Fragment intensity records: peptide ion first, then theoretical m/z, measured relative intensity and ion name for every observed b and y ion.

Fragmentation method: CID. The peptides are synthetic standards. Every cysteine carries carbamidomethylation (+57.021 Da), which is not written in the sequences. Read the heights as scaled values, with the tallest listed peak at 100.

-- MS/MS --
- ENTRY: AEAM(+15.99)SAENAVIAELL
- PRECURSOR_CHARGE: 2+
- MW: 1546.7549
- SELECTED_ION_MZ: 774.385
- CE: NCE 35
m/e       RA        assignment
245.1860  9         y2
272.1241  14        b3
374.2286  9         y3
419.1595  4         b4
445.2657  28        y4
506.1915  2         b5
558.3497  60        y5
577.2286  15        b6
657.4182  31        y6
706.2712  19        b7
728.4553  12        y7
820.3141  14        b8
842.4982  17        y8
891.3513  29        b9
971.5408  18        y9
990.4197  100       b10
1042.5779 6         y10
1103.5038 68        b11
1129.6100 4         y11
1174.5409 27        b12
1276.6454 1         y12
1303.5835 45        b13
1416.6675 2         b14

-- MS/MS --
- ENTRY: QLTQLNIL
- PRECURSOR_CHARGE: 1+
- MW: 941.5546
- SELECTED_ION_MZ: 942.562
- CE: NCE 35
m/e       RA        assignment
343.1976  3         b3
359.2289  1         y3
471.2562  5         b4
472.3130  2         y4
584.3402  14        b5
600.3715  8         y5
698.3832  22        b6
701.4192  10        y6
811.4672  100       b7
814.5033  5         y7

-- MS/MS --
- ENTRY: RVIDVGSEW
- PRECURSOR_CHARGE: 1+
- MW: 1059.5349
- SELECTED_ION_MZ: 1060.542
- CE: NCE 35
m/e       RA        assignment
334.1397  1         y2
369.2609  5         b3
421.1718  1         y3
478.1932  1         y4
484.2878  100       b4
577.2617  1         y5
583.3562  10        b5
640.3777  3         b6
692.2886  2         y6
727.4097  7         b7
805.3727  1         y7
856.4523  45        b8
904.4411  1         y8

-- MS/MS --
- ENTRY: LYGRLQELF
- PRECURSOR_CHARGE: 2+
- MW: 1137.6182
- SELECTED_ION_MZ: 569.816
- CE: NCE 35
m/e       RA        assignment
166.0863  5         y1
277.1547  7         b2
279.1703  10        y2
302.1843  1         b5(2+)
334.1761  1         b3
366.2136  2         b6(2+)
403.2320  1         y6(2+)
408.2129  6         y3
430.7349  23        b7(2+)
431.7427  2         y7(2+)
487.2769  100       b8(2+)
490.2773  6         b4
513.2744  4         y8(2+)
536.2715  2         y4
603.3613  6         b5
649.3555  1         y5
731.4199  19        b6
805.4567  1         y6
860.4625  30        b7
862.4781  28        y7
973.5466  23        b8
1025.5415 2         y8

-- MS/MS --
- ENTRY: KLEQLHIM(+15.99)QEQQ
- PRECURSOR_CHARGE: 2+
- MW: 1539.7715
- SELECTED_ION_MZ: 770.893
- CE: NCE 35
m/e       RA        assignment
242.1863  2         b2
275.1350  5         y2
371.2289  6         b3
404.1776  3         y3
465.2109  1         y7(2+)
499.2875  4         b4
505.2786  1         b8(2+)
532.2361  6         y4
569.3079  7         b9(2+)
612.3715  19        b5
633.8292  20        b10(2+)
650.3035  5         y10(2+)
679.2715  26        y5
697.8585  100       b11(2+)
706.8456  19        y11(2+)
749.4304  35        b6
792.3557  8         y6
862.5145  52        b7
929.4146  29        y7
1009.5499 18        b8
1042.4987 9         y8
1137.6085 12        b9
1170.5571 5         y9
1266.6511 24        b10
1299.5997 5         y10
1394.7097 11        b11
1412.6838 3         y11

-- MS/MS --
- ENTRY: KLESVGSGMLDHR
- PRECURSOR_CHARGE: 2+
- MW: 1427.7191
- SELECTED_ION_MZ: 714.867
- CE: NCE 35
m/e       RA        assignment
242.1863  2         b2
312.1779  65        y2
351.1951  1         b7(2+)
371.2289  3         b3
408.1951  1         y7(2+)
427.2048  3         y3
445.2260  1         b9(2+)
458.2609  2         b4
486.2400  4         y9(2+)
529.7560  4         y10(2+)
540.2889  5         y4
557.3293  12        b5
559.2816  1         b11(2+)
594.2773  9         y11(2+)
614.3508  3         b6
650.8193  17        y12(2+)
671.3293  7         y5
701.3828  5         b7
728.3508  8         y6
758.4043  1         b8
815.3829  8         y7
872.4043  40        y8
889.4448  3         b9
971.4727  8         y9
1002.5289 3         b10
1058.5048 16        y10
1117.5558 100       b11
1187.5474 10        y11
1254.6147 7         b12
1300.6315 4         y12

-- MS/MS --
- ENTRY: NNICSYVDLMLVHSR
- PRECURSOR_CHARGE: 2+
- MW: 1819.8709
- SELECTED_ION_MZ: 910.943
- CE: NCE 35
m/e       RA        assignment
262.1510  5         y2
342.1772  25        b3
399.2099  55        y3
428.2471  3         y7(2+)
498.2783  56        y4
502.2079  8         b4
535.2948  1         y9(2+)
589.2399  10        b5
611.3624  56        y5
660.3425  5         y11(2+)
740.3578  28        y12(2+)
742.4028  67        y6
752.3032  19        b6
780.3709  11        b13(2+)
796.8998  60        y13(2+)
851.3716  20        b7
853.9213  18        y14(2+)
855.4869  100       y7
966.3986  22        b8
970.5139  89        y8
1069.5823 74        y9
1079.4827 22        b9
1210.5231 20        b10
1232.6456 42        y10
1319.6776 63        y11
1323.6072 17        b11
1422.6755 20        b12
1479.7083 87        y12
1559.7345 27        b13
1592.7924 8         y13
1646.7665 10        b14

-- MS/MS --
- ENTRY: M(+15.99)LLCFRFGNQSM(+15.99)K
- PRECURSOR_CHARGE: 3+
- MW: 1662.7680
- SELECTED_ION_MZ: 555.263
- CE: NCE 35
m/e       RA        assignment
191.0938  1         y3(2+)
255.1230  1         y4(2+)
261.1267  7         b2
294.1482  1         y2
312.1445  1         y5(2+)
340.6552  1         y6(2+)
374.2108  9         b3
381.1802  1         y3
414.1895  1         y7(2+)
419.2091  2         b6(2+)
492.2400  6         y8(2+)
492.7433  6         b7(2+)
509.2388  2         y4
521.2541  2         b8(2+)
534.2415  100       b4
565.7742  9         y9(2+)
578.2755  1         b9(2+)
623.2817  1         y5
642.3048  1         b10(2+)
645.7896  41        y10(2+)
680.3032  1         y6
681.3099  1         b5
685.8209  1         b11(2+)
702.3315  86        y11(2+)
758.8736  10        y12(2+)
759.3386  10        b12(2+)
827.3716  2         y7
837.4109  1         b6
983.4727  1         y8
984.4794  1         b7
1130.5411 1         y9

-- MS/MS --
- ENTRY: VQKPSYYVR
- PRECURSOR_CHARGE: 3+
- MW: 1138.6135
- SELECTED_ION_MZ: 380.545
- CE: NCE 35
m/e       RA        assignment
175.1190  3         y1
219.1290  4         y3(2+)
227.1446  1         b4(2+)
228.1343  16        b2
270.6606  1         b5(2+)
274.1874  13        y2
300.6606  3         y4(2+)
344.1767  3         y5(2+)
352.1923  6         b6(2+)
356.2292  1         b3
392.7030  6         y6(2+)
433.7240  3         b7(2+)
437.2507  26        y3
453.2820  1         b4
456.7505  100       y7(2+)
483.2582  1         b8(2+)
520.7798  45        y8(2+)
540.3140  1         b5
600.3140  4         y4
687.3461  2         y5
703.3774  2         b6
784.3988  15        y6
866.4407  1         b7

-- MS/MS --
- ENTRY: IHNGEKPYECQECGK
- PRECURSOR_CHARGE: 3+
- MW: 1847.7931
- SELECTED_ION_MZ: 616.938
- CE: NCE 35
m/e       RA        assignment
204.1343  1         y2
211.6110  1         b4(2+)
251.1503  18        b2
276.1323  1         b5(2+)
311.1367  1         y5(2+)
364.1649  3         y3
365.1932  3         b3
391.1520  1         y6(2+)
422.2146  1         b4
455.6733  1         y7(2+)
470.2378  1         b8(2+)
493.2075  1         y4
534.7591  1         b9(2+)
551.2573  2         b5
585.7313  6         y9(2+)
621.2661  1         y5
649.7788  3         y10(2+)
678.8037  1         b11(2+)
679.3522  2         b6
714.3001  1         y11(2+)
743.3250  18        b12(2+)
776.4050  1         b7
781.2968  3         y6
799.8323  100       y13(2+)
823.3403  1         b13(2+)
910.3394  2         y7
939.4683  1         b8
1068.5109 1         b9
1073.4027 1         y8
1170.4554 6         y9
1228.5415 1         b10
1298.5504 1         y10
1356.6001 1         b11